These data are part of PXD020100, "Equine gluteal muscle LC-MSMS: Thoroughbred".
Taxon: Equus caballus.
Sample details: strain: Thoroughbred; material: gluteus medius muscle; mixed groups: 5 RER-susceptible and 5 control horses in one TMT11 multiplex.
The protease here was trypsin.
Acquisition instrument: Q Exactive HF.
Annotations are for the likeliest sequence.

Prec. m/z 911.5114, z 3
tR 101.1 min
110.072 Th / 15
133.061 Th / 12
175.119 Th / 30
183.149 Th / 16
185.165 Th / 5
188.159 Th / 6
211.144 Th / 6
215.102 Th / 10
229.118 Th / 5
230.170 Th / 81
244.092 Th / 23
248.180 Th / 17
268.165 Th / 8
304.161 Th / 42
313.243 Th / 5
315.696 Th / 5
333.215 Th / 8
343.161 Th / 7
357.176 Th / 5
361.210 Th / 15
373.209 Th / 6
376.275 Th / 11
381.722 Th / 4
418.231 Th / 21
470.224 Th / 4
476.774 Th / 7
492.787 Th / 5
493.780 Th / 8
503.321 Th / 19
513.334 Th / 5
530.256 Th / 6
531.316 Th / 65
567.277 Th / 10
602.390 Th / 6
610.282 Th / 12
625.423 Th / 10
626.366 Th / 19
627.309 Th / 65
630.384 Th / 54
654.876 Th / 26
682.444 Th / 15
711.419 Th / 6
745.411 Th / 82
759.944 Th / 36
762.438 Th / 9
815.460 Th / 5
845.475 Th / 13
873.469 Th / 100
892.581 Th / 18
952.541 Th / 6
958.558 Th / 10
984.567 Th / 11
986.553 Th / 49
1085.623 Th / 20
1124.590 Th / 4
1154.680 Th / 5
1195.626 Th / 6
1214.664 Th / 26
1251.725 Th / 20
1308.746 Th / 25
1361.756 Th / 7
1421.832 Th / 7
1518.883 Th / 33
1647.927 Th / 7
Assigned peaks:
* 175.119 = y1
* 183.149 = int(PL-CO)
* 211.144 = int(PL)
* 215.102 = int(VD)
* 229.118 = int(VE)
* 230.170 = tag ion
* 244.092 = int(DQ)
* 268.165 = int(PLG)
* 304.161 = y2
* 333.215 = a1
* 343.161 = int(VDQ)
* 357.176 = int(DQL)
* 361.210 = b1
* 418.231 = b2
* 492.787 = y6++
* 503.321 = a3
* 530.256 = y4
* 531.316 = b3
* 602.390 = a4
* 610.282 = y5-NH3
* 625.423 = int(PGLK(+229.16))
* 626.366 = y9++
* 627.309 = y5
* 630.384 = b4
* 654.876 = y10++
* 711.419 = y11++
* 745.411 = b5
* 759.944 = y12++
* 815.460 = y13-H2O++
* 845.475 = a6
* 873.469 = b6
* 958.558 = a7
* 984.567 = y6
* 986.553 = b7
* 1085.623 = b8
* 1154.680 = y8
* 1214.664 = b9
* 1251.725 = y9
* 1308.746 = y10
* 1421.832 = y11
* 1518.883 = y12
* 1647.927 = y13
Top candidate: (+229.16)-MGLVDQLVEPLGPGLK(+229.16)PPEER - 99%
PTMs: a TMT 6/10/11-plex tag on the N-terminus and a TMT 6/10/11-plex tag on K16
Calculated mass: 2731.5348 Da
Cleavages seen: 18 of 20
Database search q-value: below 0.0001
Precursor neutral mass: 2731.512 Da
Order not shown by the fragments: G14-L15, P18-E19